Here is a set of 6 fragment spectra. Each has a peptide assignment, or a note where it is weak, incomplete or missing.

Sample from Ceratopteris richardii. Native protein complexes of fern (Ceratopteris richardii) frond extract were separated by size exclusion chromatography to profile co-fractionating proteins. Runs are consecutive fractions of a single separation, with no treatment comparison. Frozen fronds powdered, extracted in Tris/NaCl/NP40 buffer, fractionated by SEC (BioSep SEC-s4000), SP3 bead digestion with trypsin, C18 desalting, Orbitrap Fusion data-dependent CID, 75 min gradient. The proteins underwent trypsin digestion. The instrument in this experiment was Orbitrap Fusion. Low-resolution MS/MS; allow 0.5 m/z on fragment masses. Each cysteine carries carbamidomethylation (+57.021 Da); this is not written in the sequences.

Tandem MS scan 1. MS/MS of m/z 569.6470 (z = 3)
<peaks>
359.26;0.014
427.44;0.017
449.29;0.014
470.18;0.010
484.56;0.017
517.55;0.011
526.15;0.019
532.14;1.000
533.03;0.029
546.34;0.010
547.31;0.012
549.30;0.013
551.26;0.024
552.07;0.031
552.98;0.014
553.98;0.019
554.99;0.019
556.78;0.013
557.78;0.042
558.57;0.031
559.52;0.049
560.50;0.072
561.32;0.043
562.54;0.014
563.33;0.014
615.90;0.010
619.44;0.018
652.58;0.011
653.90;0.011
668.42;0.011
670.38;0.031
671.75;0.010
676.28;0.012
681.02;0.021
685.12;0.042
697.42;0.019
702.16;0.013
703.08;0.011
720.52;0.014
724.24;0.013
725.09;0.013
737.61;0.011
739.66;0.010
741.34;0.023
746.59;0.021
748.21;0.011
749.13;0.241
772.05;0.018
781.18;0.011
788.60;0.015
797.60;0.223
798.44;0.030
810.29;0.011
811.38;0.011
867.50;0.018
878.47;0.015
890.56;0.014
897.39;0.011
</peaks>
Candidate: IPGAMLNIGVAHEVASK
Confidence in the match: 0.99
Annotated peaks:
y6 670.38
y7 741.34
y13^2+ 685.12
y15^2+ 749.13
y16^2+ 797.60
y16^3+ 532.14

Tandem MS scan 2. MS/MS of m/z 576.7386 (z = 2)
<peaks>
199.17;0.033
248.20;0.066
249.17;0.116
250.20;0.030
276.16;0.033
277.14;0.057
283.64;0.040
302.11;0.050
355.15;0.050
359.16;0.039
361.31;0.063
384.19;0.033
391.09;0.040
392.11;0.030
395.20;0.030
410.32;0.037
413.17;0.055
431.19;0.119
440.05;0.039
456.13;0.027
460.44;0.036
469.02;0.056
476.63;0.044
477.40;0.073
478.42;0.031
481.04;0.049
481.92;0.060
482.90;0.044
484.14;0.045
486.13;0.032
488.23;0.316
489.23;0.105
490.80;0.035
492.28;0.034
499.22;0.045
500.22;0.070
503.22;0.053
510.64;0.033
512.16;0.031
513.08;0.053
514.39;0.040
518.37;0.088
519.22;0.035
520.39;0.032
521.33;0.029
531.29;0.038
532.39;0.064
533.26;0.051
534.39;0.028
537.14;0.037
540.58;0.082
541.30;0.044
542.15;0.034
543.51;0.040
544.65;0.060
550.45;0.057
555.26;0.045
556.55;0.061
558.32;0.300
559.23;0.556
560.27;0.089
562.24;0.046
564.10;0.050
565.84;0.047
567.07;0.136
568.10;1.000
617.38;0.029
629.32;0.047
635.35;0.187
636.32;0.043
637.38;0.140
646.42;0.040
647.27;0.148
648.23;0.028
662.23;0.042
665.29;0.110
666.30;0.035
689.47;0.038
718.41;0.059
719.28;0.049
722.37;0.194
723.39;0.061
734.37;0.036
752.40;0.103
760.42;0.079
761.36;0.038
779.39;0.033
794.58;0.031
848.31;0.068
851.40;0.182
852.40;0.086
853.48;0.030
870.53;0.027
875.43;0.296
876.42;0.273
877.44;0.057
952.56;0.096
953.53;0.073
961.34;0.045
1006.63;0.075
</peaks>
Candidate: DGEESFPDEK
Confidence in the match: 0.99
Annotated peaks:
y2 276.16
y4 488.23
y5 635.35
y6 722.37
y7 851.40
b3 302.11
b4 431.19
b6 665.29
y5-H2O 617.38
b4-H2O 413.17
b5-H2O 500.22
b6-H2O 647.27
prec-H2O^2+ 568.10
y4 isotope 489.23
y5 isotope 636.32
b6-H2O isotope 648.23
b6 isotope 666.30
y6 isotope 723.39
y7 isotope 852.40

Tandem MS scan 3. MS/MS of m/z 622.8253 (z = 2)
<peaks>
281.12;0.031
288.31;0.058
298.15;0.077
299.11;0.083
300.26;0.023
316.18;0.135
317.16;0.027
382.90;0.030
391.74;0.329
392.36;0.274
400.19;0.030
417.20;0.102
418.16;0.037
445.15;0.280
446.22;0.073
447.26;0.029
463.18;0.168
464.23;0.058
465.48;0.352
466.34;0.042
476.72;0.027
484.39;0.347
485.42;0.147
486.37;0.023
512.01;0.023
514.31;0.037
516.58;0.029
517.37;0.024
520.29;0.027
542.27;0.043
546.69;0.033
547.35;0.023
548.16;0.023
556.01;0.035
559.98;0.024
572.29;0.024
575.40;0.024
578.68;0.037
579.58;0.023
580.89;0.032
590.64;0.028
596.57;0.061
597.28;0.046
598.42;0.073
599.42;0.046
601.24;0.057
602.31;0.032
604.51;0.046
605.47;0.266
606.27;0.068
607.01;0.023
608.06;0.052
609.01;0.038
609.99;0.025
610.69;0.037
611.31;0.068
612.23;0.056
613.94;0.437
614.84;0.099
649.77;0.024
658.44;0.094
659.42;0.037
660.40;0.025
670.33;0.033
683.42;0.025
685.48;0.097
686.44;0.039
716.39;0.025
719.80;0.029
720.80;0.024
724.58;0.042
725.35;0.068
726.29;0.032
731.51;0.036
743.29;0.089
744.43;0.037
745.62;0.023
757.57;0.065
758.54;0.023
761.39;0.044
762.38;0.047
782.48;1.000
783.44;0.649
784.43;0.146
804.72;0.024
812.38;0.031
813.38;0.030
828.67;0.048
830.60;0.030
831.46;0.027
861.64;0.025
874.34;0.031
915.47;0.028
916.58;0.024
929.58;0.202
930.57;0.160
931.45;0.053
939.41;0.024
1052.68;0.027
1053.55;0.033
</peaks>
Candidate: EWFPSNPVLR
Confidence in the match: 0.99
Annotated peaks:
y4 484.39
y5 598.42
y6 685.48
y7 782.48
y7^2+ 391.74
y8 929.58
y8^2+ 465.48
b2 316.18
b3 463.18
b6 761.39
b2-H2O 298.15
b2-NH3 299.11
b3-H2O 445.15
b4-H2O 542.27
b6-H2O 743.29
b9-NH3 1053.55
prec-H2O^2+ 613.94
b3-H2O isotope 446.22
b3 isotope 464.23
y4 isotope 485.42
y6 isotope 686.44
y7 isotope 783.44

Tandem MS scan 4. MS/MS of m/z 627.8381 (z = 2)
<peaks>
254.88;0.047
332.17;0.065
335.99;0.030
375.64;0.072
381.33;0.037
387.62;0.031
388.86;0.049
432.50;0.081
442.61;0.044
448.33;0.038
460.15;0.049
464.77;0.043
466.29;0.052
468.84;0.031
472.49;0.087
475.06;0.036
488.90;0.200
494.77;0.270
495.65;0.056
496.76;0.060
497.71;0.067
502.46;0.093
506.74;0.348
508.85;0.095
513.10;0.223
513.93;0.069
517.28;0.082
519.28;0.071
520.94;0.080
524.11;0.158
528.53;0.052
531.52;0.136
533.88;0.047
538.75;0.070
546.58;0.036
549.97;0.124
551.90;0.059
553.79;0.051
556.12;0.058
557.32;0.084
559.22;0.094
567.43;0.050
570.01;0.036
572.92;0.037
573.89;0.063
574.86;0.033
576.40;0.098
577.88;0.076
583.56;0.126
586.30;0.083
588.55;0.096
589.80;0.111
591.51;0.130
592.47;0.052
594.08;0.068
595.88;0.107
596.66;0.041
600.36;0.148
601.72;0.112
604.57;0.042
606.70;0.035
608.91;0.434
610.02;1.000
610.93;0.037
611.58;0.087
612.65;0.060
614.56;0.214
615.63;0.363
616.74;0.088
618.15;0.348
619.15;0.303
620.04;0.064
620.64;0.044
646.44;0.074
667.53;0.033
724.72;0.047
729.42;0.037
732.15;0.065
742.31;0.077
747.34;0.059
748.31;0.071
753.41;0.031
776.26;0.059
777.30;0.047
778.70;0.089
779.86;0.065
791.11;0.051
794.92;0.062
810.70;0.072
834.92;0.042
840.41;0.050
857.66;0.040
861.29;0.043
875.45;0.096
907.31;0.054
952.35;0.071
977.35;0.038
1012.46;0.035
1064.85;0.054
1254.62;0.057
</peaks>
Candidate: IHEESKALEAK
Confidence in the match: 0.65
Other contenders: IEHESKALEAK (0.25)
Annotated peaks (top candidate):
y4 460.15
y8 875.45
y9^2+ 502.46
b4 508.85
b5 595.88
y5-H2O 513.10
y5-H2O isotope 513.93

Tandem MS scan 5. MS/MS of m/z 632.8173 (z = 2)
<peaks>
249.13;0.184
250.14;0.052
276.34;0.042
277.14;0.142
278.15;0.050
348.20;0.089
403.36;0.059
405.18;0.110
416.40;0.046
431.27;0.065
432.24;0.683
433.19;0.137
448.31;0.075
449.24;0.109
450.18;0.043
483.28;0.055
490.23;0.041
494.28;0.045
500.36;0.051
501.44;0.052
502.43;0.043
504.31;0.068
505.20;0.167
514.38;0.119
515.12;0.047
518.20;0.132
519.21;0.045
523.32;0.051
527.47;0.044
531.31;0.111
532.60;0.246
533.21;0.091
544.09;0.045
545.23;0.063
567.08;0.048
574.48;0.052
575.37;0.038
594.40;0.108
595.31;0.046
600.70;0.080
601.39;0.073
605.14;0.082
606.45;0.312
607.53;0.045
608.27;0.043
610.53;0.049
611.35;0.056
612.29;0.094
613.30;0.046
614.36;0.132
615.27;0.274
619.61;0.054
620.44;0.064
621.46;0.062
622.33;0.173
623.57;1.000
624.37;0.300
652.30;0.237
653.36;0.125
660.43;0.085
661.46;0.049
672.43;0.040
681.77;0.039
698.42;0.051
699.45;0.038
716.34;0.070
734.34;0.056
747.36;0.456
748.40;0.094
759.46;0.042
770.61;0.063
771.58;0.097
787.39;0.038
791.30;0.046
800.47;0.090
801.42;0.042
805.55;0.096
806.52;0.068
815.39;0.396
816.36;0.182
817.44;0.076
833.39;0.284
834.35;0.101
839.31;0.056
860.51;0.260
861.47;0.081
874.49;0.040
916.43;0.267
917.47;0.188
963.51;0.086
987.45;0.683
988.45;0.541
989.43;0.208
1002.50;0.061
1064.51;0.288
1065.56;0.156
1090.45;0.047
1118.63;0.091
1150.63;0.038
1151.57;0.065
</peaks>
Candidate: SIGM[+15.9949]ISEVPGMK
Confidence in the match: 0.99
Annotated peaks:
y2 278.15
y4 432.24
y5 531.31
y6 660.43
y7 747.36
y8 860.51
y10 1064.51
b4 405.18
b5 518.20
b6 605.14
b7 734.34
b8 833.39
b10 987.45
b11 1118.63
b7-H2O 716.34
b8-H2O 815.39
a5 490.23
prec-H2O^2+ 623.57
y4 isotope 433.19
b5 isotope 519.21
y7 isotope 748.40
b8-H2O isotope 816.36
b8 isotope 834.35
y8 isotope 861.47
b10 isotope 988.45
y10 isotope 1065.56

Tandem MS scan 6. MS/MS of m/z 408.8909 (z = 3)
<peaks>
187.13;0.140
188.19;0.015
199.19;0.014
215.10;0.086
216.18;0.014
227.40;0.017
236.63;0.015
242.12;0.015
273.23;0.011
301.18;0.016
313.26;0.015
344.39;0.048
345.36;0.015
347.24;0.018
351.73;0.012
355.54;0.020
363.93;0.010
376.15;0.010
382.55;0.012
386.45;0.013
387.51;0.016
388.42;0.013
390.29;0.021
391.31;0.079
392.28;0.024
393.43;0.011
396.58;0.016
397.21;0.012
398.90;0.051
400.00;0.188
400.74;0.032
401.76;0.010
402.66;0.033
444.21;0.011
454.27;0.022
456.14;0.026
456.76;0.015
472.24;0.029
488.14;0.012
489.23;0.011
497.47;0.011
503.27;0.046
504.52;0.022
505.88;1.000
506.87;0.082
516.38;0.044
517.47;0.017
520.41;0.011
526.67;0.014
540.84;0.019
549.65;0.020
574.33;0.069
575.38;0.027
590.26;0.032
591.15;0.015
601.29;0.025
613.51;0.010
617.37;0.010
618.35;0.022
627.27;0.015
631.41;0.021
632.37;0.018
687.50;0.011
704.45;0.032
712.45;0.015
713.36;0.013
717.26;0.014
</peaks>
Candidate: TIVDSQHPLSK
Confidence in the match: 0.98
Annotated peaks:
y7^2+ 398.90
y8^2+ 456.14
y9^2+ 505.88
b2 215.10
b5 516.38
b7^2+ 391.31
a2 187.13
b5 isotope 517.47